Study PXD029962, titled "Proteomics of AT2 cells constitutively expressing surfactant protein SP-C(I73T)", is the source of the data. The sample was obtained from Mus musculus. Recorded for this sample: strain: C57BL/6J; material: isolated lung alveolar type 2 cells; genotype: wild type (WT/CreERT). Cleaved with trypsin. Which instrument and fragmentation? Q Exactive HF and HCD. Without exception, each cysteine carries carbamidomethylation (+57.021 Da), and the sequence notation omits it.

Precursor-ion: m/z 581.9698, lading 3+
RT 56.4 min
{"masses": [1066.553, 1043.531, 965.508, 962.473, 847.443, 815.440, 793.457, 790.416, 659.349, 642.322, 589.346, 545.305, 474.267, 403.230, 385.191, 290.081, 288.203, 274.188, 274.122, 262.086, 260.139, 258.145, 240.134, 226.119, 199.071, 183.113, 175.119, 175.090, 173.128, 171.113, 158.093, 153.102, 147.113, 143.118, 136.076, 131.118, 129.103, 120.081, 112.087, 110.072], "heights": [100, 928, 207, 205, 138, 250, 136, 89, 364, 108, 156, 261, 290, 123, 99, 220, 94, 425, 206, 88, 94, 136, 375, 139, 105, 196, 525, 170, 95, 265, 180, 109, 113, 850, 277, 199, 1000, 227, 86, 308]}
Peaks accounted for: 175.12 (y1 +R), 274.19 (y2 +V), 403.23 (y3 +E), 474.27 (y4 +A), 545.31 (y5 +A), 659.35 (y6 +N), 815.44 (y8 +GV), 1043.53 (y10 +PM), 171.11 (b2 +AV), 158.09 (y1-NH3), 642.32 (y6-NH3), 153.10 (b2-H2O), 143.12 (a2), 240.13 (internal EK-H2O), 258.15 (internal EK), 262.09 (internal CE-CO), 274.12 (internal LC), 290.08 (internal CE), 385.19 (internal PMGV), 112.09 (immonium R-NH3)
Peptide: AVLCEKPMGVNAAEVR
Estimated confidence: 99%
Modified residues: only the fixed ones
Molecular formula: C73H126N22O23S2
Monoisotopic mass: 1742.8808 Da
Cleavages seen: 9 of 15
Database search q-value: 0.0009
Protein: Trans-1,2-dihydrobenzene-1,2-diol dehydrogenase (Dhdh, Q9DBB8)
Location: 92-107
Order taken from the database: A1-V2, L3-K6, P7-M8, G9-V10
Likely interfering peptide: MADGGGSPFLGR/2 at m/z 582.78, with 589.35 (y5), 790.42 (y8), 847.44 (y9), 962.47 (y10)